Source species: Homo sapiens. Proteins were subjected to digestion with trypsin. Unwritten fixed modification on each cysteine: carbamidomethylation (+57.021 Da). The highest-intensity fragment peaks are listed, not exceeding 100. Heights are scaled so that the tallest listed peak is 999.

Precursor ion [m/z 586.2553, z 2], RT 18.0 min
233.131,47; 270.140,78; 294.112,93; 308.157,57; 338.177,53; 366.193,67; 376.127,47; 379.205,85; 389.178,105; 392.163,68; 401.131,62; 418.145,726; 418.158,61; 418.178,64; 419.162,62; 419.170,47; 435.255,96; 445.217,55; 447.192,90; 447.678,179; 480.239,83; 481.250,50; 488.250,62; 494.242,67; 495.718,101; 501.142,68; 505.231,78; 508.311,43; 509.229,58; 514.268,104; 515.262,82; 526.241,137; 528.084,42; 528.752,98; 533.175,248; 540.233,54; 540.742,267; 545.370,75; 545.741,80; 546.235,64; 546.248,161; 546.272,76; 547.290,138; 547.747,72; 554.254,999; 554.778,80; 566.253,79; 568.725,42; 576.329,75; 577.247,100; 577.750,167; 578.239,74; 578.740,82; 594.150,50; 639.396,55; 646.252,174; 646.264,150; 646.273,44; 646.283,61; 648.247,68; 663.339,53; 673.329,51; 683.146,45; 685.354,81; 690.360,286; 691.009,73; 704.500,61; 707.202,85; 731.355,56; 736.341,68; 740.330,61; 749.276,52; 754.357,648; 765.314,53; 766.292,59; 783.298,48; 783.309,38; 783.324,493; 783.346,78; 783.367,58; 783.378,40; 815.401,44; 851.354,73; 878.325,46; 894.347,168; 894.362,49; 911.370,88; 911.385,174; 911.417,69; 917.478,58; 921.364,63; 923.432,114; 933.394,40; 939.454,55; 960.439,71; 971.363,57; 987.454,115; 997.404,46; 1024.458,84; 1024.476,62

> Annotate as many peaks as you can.
precursor-CH4SO 2+ = 554.254, y2 = 418.145, b6 = 754.357, y5 = 783.324, b6-CH4SO = 690.360, y3 = 533.175, y6-NH3 2+ = 447.678, y6 = 911.385, y6-NH3 = 894.347, precursor-NH3 2+ = 577.750, y4 = 646.264, b4 = 526.241, b3 = 389.178, precursor-H2O 2+ = 577.247, y6-H2O 2+ = 447.192, y7 = 1024.458, y5 2+ = 392.163, b6-H2O = 736.341, y5-NH3 = 766.292, y5-H2O = 765.314, a2 = 233.131, b7 = 997.404

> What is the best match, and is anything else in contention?
M[Oxidation]LQHIDY[Phospho]R, near certain, 99%

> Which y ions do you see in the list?
y2, y3, y4, y5, y6 and y7.

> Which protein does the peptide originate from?
Small nuclear ribonucleoprotein-associated proteins B and B' (SNRPB, P14678), residues 9 to 16; it is shared, with other genes numbering 1.

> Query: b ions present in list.
b3, b4, b6 and b7.